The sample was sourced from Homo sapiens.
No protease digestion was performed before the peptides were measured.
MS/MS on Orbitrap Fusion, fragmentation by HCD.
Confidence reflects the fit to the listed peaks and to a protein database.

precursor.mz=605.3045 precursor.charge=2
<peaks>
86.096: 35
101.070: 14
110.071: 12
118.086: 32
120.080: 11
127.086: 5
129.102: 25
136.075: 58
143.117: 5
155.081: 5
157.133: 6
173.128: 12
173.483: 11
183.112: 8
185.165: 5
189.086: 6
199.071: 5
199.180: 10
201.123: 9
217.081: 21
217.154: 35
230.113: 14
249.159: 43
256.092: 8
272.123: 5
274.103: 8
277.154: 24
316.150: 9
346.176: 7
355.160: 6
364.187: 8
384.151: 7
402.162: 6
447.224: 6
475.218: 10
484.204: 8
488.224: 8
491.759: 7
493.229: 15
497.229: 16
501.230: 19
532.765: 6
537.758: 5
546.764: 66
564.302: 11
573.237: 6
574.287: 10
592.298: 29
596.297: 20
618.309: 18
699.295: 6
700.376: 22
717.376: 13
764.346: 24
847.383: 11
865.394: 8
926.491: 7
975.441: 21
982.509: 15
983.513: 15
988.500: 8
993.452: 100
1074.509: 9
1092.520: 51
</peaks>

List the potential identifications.
YLSEVGDTQVV [99%]

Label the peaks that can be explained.
86.096 -> immonium L/I; 101.070 -> immonium Q; 118.086 -> y(1); 136.075 -> immonium Y; 173.128 -> int(LS-28); 183.112 -> int(LS-18); 189.086 -> int(SE-28); 199.071 -> int(SE-18); 201.123 -> int(LS); 217.081 -> int(SE); 217.154 -> y(2); 230.113 -> int(TQ); 249.159 -> a(2); 256.092 -> int(GDT-18); 272.123 -> int(VGD); 274.103 -> int(GDT); 277.154 -> b(2); 316.150 -> int(SEV); 346.176 -> b(3)-18; 364.187 -> b(3); 402.162 -> int(GDTQ); 475.218 -> b(4)-18; 493.229 -> b(4); 564.302 -> a(5); 574.287 -> b(5)-18; 592.298 -> b(5); 596.297 -> p-18^2; 618.309 -> y(6); 717.376 -> y(7); 764.346 -> b(7); 847.383 -> b(8)-18; 865.394 -> b(8); 975.441 -> b(9)-18; 993.452 -> b(9); 1074.509 -> b(10)-18; 1092.520 -> b(10)

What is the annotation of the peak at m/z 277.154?
m/z: 277.154 | Ion: b(2) | Description: the first 2 residues (YL), charge 1+

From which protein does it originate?
T-complex protein 1 subunit theta (CCT8, P50990), residues 351 to 361.